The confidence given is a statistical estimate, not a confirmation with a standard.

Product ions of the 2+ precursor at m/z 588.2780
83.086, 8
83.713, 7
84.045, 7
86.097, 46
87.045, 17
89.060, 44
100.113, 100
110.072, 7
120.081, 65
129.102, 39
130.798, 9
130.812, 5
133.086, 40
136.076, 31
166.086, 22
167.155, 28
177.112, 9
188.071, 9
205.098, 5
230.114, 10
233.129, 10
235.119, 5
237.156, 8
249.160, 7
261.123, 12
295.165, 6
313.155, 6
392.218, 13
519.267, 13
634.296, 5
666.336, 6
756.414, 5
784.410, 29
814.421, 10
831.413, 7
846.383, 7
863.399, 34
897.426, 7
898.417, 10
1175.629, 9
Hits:
1. TQDPHVNAFF - 90%
Modified residues: none; Error: +0.6 ppm; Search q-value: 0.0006; Protein match: Dedicator of cytokinesis protein 10 (DOCK10, Q96BY6); Location: 855-864; Species: Homo sapiens; Observed mass: 1174.541 Da; Stretches of unproven order: T1-Q2, P4-A8
Ion assignments:
83.086, 8 ?
83.713, 7 ?
84.045, 7 immonium Q-NH3
86.097, 46 ?
87.045, 17 ?
89.060, 44 ?
100.113, 100 ?
110.072, 7 immonium H
120.081, 65 immonium F
129.102, 39 ?
130.798, 9 ?
130.812, 5 ?
133.086, 40 ?
136.076, 31 ?
166.086, 22 y1
167.155, 28 ?
177.112, 9 ?
188.071, 9 ?
205.098, 5 ?
230.114, 10 b2
233.129, 10 ?
235.119, 5 ?
237.156, 8 ?
249.160, 7 ?
261.123, 12 ?
295.165, 6 ?
313.155, 6 y2
392.218, 13 ?
519.267, 13 internal PHVNA
634.296, 5 ?
666.336, 6 internal PHVNAF
756.414, 5 ?
784.410, 29 ?
814.421, 10 ?
831.413, 7 y7
846.383, 7 b8-NH3
863.399, 34 b8
897.426, 7 ?
898.417, 10 ?
1175.629, 9 ?

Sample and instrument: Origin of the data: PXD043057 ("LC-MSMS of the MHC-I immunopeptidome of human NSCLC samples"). Organism(s): Homo sapiens. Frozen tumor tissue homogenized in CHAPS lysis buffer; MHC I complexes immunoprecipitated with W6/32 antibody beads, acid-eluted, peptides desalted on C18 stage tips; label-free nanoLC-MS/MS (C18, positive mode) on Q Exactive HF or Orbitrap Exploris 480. The sample: material: lung tumor tissue; clinical group: non-small cell lung carcinoma; extract: MHC class I immunoprecipitation (W6/32), eluted peptides. Peptides analyzed as is, no protease digest.